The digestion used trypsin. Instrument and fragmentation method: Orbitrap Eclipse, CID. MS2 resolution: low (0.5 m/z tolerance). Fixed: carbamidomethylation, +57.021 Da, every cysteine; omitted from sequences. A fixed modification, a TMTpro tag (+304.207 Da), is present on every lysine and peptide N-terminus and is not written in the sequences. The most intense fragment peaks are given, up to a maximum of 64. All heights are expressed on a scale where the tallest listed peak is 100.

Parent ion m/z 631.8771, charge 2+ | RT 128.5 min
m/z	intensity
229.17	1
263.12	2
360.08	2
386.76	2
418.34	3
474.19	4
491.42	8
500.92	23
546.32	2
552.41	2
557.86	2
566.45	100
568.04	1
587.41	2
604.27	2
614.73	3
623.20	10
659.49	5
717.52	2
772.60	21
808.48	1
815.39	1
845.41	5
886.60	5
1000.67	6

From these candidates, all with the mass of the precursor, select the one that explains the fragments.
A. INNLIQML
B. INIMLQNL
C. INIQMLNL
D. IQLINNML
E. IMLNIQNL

Option D, IQLINNML.

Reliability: 99%
Assignments: 263.12 (y2) | 418.34 (b1) | 474.19 (y4-NH3) | 491.42 (y4) | 546.32 (b2) | 623.20 (prec-H2O++) | 659.49 (b3) | 772.60 (b4) | 845.41 (y7) | 886.60 (b5) | 1000.67 (b6)